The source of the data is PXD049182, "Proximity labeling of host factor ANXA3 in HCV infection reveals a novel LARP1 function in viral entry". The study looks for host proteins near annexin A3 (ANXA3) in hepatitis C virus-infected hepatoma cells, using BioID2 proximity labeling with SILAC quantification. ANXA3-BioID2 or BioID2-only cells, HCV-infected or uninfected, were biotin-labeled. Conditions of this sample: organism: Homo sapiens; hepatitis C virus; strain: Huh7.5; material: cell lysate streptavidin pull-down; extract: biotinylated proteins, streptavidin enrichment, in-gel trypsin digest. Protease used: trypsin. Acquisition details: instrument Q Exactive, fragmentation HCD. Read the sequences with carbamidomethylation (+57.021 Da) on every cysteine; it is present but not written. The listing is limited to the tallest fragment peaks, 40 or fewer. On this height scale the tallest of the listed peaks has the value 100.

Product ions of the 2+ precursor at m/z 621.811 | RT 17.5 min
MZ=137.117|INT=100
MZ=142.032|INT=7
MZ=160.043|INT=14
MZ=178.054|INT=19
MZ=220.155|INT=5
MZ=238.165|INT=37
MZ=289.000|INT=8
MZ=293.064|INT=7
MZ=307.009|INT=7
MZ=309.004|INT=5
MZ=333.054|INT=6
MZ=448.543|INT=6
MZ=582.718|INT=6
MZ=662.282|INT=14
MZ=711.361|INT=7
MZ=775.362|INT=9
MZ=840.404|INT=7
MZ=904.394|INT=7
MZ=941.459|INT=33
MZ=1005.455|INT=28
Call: TK[Label:13C(6)15N(2)]TEISEM[Oxidation]NR[Label:13C(6)15N(4)] - probable, 90%
Mods: a heavy SILAC label on K2, oxidation on M8 and a heavy SILAC label on R10; Chemical formula: C36[13C]12H85N9[15N]6O20S; Explained intensity: 44%; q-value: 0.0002; Precursor neutral mass: 1241.607 Da; Order not shown by the fragments: T1-K2, S6-R10
Labelled peaks: 220.155 (b2-H2O) | 238.165 (b2) | 662.282 (y5) | 711.361 (y6-CH4SO) | 775.362 (y6) | 840.404 (y7-CH4SO) | 904.394 (y7) | 941.459 (y8-CH4SO) | 1005.455 (y8)